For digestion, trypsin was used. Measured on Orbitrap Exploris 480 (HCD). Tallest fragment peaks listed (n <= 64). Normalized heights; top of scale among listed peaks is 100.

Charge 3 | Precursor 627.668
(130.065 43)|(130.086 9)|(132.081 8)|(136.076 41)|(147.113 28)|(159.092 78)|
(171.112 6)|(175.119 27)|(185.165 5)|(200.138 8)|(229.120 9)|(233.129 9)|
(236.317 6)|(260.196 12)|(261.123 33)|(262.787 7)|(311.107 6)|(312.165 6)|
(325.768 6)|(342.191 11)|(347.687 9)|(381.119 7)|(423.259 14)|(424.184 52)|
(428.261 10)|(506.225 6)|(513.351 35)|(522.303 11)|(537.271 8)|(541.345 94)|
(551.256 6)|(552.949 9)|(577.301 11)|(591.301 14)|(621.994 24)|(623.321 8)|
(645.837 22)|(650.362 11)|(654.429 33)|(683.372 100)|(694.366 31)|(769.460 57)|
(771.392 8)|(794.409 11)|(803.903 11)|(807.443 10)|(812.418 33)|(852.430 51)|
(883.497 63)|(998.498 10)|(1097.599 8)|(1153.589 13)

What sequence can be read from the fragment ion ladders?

The precursor's neutral mass is 1879.982 Da, given m/z 627.668 and charge 3+.

y fragments, read from the C-terminus, starting with one water and one proton (19.018):
y1 147.113: +128.095 = K
y2 260.196: +113.083 = L/I
y3 423.259: +163.063 = Y
y5 683.372: +260.113 = tentatively L/I + M(+15.99), or P + Y, order unknown
y6 812.418: +129.046 = E
y7 998.498: +186.080 = W
MH+ exceeds the last y ion by 882.49, corresponding to a gap of unknown composition

b series | from N-terminus | start H+ (1.007):
b ion 428.261: +427.254 = a gap of unknown composition
b ion 541.345: +113.084 = L/I
b ion 654.429: +113.084 = L/I
b ion 769.460: +115.031 = D
b ion 883.497: +114.037 = N

From these steps alone: [427.254]LLDNWE[260.113]YLK. Read L as L or I.

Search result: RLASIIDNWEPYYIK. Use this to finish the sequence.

- RLAS: calculated 427.254, observed 427.254
- PY: calculated 260.116, observed 260.113
Calculated mass 1879.983 Da; observed 1879.982 Da.

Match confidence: 0.99
Annotation: 147.113 -> y1; 260.196 -> y2; 423.259 -> y3; 683.372 -> y5; 342.191 -> y5^2+; 812.418 -> y6; 998.498 -> y7; 428.261 -> b4; 541.345 -> b5; 654.429 -> b6; 769.460 -> b7; 883.497 -> b8; 130.086 -> y1-NH3; 794.409 -> y6-H2O; 591.301 -> b10-NH3^2+; 513.351 -> a5; 621.994 -> parent-NH3^3+; 229.120 -> internal ID; 233.129 -> internal PY-CO; 261.123 -> internal PY; 424.184 -> internal PYY; 537.271 -> internal PYYI; 136.076 -> immonium Y; 159.092 -> immonium W